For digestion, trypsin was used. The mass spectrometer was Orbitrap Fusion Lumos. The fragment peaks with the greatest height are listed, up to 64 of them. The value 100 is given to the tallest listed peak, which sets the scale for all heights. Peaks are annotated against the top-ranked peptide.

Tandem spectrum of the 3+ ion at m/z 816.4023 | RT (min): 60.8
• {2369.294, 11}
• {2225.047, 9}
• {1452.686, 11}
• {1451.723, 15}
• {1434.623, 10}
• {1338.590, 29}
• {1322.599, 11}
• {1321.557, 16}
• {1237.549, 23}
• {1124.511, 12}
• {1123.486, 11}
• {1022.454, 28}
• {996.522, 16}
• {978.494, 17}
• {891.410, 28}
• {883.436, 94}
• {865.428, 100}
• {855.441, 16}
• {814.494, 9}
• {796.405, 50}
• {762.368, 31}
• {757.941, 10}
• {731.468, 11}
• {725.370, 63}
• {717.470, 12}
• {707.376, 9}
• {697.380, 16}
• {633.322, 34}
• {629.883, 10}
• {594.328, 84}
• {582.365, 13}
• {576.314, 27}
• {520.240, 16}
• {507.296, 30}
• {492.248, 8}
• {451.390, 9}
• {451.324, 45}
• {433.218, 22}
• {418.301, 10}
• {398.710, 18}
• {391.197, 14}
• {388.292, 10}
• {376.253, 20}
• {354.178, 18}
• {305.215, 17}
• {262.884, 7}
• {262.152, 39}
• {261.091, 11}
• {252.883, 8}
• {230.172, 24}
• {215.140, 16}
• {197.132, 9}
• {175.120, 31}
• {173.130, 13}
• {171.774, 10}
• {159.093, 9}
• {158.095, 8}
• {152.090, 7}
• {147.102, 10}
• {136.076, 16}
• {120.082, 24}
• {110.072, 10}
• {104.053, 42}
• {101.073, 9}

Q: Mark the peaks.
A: 175.120 is y1; 262.152 is y2; 391.197 is y3; 520.240 is y4; 633.322 is y5; 762.368 is y6; 891.410 is y7; 1022.454 is y8; 1237.549 is y10; 1338.590 is y11; 376.253 is b1; 507.296 is b2; 594.328 is b3; 725.370 is b4; 796.405 is b5; 883.436 is b6; 996.522 is b7; 158.095 is y1-NH3; 1321.557 is y11-NH3; 576.314 is b3-H2O; 865.428 is b6-H2O; 855.441 is a6; 215.140 is int. LT; 261.091 is int. ME; 104.053 is imm M; 305.215 is cleaved tag

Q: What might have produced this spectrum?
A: [TMTpro]-AMSMASILTNTMEELEESR (very strong)